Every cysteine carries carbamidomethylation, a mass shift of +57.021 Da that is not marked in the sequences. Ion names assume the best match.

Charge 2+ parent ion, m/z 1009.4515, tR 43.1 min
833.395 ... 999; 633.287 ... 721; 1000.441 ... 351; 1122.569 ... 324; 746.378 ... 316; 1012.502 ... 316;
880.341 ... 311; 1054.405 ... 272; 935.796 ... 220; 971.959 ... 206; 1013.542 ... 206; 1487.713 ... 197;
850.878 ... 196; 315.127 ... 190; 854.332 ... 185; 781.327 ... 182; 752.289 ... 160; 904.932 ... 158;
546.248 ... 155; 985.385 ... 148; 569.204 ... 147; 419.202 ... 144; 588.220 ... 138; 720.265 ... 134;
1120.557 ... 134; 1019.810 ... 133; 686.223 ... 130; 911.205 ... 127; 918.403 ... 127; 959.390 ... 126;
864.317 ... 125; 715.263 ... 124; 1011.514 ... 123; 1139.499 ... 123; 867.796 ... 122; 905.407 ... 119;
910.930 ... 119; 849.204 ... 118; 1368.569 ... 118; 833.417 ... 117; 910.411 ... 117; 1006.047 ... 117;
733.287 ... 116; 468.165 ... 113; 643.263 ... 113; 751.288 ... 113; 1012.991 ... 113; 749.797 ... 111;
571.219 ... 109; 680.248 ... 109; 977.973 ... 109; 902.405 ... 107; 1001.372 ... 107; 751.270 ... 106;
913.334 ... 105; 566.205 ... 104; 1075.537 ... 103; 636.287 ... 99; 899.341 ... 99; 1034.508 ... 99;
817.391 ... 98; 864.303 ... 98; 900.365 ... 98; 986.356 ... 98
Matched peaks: 633.287 is y6 | 746.378 is y7 | 833.417 is y8 | 1120.557 is y11 | 1487.713 is y14 | 315.127 is b3 | 588.220 is b6 | 751.288 is b7 | 985.385 is b9 | 733.287 is b7-H2O | 880.341 is b8-H2O | 1054.405 is b10-H2O | 1000.441 is prec-H2O^2
Suggested sequence: EANSEGYFSSLSLSQEGGR (99%)
Modifications: none
Molecular formula: C84H128N24O34
Calculated monoisotopic mass: 2016.9025 Da
Mass error: -6.9 ppm
Backbone bonds with an ion: 9 of 18
Observed mass: 2016.888 Da

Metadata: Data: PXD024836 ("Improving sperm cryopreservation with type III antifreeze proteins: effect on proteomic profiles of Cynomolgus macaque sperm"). Sample details: organism: Macaca fascicularis; material: sperm. Protease: trypsin. The measurements were made on timsTOF Pro.